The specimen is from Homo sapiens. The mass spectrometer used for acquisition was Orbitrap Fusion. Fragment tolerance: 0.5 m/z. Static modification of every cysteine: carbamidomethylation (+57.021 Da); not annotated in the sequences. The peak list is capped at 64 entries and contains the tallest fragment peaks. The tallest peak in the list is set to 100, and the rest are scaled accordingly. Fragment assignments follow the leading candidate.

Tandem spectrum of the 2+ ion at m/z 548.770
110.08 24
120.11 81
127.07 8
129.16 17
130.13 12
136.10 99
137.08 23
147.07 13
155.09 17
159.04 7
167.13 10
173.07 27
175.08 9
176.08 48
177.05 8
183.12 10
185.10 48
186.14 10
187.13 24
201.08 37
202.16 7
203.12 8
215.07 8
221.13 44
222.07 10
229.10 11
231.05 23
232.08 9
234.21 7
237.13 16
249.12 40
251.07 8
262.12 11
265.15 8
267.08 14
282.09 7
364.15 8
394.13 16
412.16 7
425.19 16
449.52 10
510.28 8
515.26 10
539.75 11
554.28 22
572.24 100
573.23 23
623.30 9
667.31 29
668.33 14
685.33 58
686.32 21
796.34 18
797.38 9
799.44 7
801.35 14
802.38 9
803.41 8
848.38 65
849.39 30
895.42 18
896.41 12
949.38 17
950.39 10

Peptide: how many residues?
It has 9 residues.

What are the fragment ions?
y5 at 572.24, imm Y at 136.10, y7 at 848.38, y6 at 685.33, y1 at 185.10, a2 at 221.13, b2 at 249.12, y7 isotope at 849.39, y6-H2O at 667.31, b2-H2O at 231.05, y5 isotope at 573.23, y5-H2O or a5 at 554.28, y6 isotope at 686.32, b8-NH3 at 895.42, y8 at 949.38, b3-H2O at 394.13, b8-NH3 isotope at 896.41, prec-H2O^2+ at 539.75, y1-H2O at 167.13, y4 at 515.26, y8 isotope at 950.39, y2-H2O at 282.09, b3 at 412.16

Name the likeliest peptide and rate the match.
{"FTYLGSQDR(+10.01)": "99%"}

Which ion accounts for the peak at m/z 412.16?
m/z 412.16 = b3; the first 3 residues (FTY), charge 1+.

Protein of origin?
Zinc finger CCCH-type antiviral protein 1 (ZC3HAV1, Q7Z2W4), residues 297 to 305.

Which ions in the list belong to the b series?
b2 and b3.

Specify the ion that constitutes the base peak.
The signal at m/z 572.24 is annotated y5: the last 5 residues (GSQDR), charge 1+.